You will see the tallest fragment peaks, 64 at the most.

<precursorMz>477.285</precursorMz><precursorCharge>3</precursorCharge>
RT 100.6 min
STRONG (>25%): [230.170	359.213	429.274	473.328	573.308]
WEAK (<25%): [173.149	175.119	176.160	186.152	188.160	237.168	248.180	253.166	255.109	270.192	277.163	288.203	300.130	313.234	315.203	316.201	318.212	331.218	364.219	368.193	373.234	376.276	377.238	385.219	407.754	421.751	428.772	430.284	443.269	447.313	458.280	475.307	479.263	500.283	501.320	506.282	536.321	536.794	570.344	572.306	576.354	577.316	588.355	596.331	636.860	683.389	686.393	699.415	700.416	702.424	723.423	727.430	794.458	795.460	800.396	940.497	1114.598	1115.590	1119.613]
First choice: [TMT6plex]-EVDIRDPK[TMT6plex]
Estimated confidence: very strong
Chemical formula: C57[13C]8H110N14[15N]2O19 | Intensity explained: 70% | Bond coverage: 7 of 7 | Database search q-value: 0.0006 | Source protein: Neuroblast differentiation-associated protein AHNAK (AHNAK, Q09666) | Residues: 4626-4633 | Measured neutral mass: 1428.833 Da | Specificity: one end was not made by the enzyme | Residues the ladder does not order: none
Fragment ions:
- 376.276: y1
- 473.328: y2
- 237.168: y2(2+)
- 588.355: y3
- 429.274: y5(2+)
- 536.321: y7(2+)
- 359.213: b1
- 458.280: b2
- 573.308: b3
- 686.393: b4
- 421.751: b5(2+)
- 479.263: b6(2+)
- 570.344: y3-H2O
- 727.430: y4-NH3
- 364.219: y4-NH3(2+)
- 940.497: b6-NH3
- 331.218: a1
- 430.284: a2
- 270.192: internal-IR
- 385.219: internal-DIR
- 230.170: intact tag

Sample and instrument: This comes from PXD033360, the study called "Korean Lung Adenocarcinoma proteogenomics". The sample material stems from Homo sapiens. Sample conditions: material: lung tissue; clinical group: never-smoker lung adenocarcinoma without EGFR or ALK alteration; extract: tryptic peptides, high-pH reversed-phase fraction, global proteome; fraction: 4. Digested with trypsin. Measured on Q Exactive (HCD).